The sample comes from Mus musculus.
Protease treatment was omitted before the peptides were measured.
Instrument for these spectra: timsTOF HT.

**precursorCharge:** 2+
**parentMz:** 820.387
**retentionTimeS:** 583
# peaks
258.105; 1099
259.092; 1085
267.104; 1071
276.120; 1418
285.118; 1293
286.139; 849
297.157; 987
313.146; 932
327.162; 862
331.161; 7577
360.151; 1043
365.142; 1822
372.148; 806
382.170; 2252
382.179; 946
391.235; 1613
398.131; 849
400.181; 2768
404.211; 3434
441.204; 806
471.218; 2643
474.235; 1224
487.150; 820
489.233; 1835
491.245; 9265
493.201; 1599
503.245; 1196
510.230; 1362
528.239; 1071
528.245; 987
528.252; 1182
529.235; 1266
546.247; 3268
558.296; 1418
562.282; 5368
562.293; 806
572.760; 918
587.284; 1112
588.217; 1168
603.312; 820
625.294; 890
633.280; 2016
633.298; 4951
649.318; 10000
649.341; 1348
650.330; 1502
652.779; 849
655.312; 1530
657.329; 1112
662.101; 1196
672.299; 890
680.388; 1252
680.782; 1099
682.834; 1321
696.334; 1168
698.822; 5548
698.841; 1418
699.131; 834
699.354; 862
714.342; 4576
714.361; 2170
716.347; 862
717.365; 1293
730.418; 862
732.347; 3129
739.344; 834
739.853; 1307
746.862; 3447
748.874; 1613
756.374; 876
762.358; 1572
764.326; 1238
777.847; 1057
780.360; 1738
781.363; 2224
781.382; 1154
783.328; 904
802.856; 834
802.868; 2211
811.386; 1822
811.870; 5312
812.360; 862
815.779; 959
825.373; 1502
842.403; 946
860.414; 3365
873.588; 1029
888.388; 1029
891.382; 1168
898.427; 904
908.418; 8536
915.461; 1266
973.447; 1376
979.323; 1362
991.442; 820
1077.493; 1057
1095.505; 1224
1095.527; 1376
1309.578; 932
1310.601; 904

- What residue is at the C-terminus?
  The residue is glutamate (E).

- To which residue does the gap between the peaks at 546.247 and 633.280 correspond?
  They sit 87.033 apart, and that matches serine (S) (residue mass 87.032).

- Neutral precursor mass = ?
  Using (m/z − 1.00728) × 2, the mass is 1638.759 Da.

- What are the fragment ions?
  276.120 = y2, 404.211 = y3, 491.245 = y4, 562.282 = y5, 649.318 = y6, 780.360 = y7, 908.418 = y8, 655.312 = y12^2+, 698.822 = y13^2+, 331.161 = b4, 546.247 = b6, 633.280 = b7, 732.347 = b8, 860.414 = b9, 991.442 = b10, 682.834 = b14^2+, 746.862 = b15^2+, 258.105 = y2-H2O, 259.092 = y2-NH3, 762.358 = y7-H2O, 891.382 = y8-NH3, 1077.493 = y10-NH3, 739.344 = y14-H2O^2+, 739.853 = y14-NH3^2+, 313.146 = b4-H2O, 400.181 = b5-H2O, 528.239 = b6-H2O, 529.235 = b6-NH3, 714.342 = b8-H2O, 842.403 = b9-H2O, 973.447 = b10-H2O, 811.386 = prec-H2O^2+, 811.870 = prec-NH3^2+

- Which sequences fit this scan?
  * GSVSSQSVQMSASKQE [confident]

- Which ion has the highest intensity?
  That's y6 at m/z 649.318, in other words the last 6 residues (SASKQE), charge 1+.

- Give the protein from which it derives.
  Titin (Ttn, A2ASS6), residues 35035 to 35050.

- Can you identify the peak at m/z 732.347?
  m/z 732.347 represents b8, namely the first 8 residues (GSVSSQSV), charge 1+.

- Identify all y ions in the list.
  y2, y3, y4, y5, y6, y7, y8, y12 and y13.